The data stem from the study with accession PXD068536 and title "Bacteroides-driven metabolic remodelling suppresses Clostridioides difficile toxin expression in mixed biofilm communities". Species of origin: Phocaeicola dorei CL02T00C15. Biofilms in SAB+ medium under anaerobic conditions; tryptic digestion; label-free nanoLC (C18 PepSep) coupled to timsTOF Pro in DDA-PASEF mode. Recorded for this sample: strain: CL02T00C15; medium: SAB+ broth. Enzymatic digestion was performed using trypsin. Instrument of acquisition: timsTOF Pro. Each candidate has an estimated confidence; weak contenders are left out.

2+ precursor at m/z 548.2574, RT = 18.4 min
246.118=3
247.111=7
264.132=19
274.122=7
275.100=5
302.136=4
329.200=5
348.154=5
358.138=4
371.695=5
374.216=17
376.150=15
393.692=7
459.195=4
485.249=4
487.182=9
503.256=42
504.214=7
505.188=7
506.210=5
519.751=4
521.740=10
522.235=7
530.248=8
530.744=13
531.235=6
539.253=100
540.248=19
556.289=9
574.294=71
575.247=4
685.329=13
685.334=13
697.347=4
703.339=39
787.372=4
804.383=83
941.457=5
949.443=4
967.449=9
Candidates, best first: {"QYTEAEQAR": "99%"}
Modified residues: none
Theoretical neutral mass: 1094.4993 Da
Precursor mass error: +0.9 ppm
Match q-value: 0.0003
Precursor neutral mass: 1094.500 Da
Order taken from the database: Q7-R9
Annotation: y3 = 374.216; y4 = 503.256; y5 = 574.294; y6 = 703.339; y7 = 804.383; y8 = 967.449; y4-18 = 485.249; y5-18 = 556.289; y6-18 = 685.329; y7-18^2+ = 393.692; y8-18 = 949.443; b2-18 = 274.122; b2-17 = 275.100; b3-17 = 376.150; b4-18 = 504.214; b4-17 = 505.188; b5-18 = 575.247; a2 = 264.132; p-18^2+ = 539.253; internal-TEA = 302.136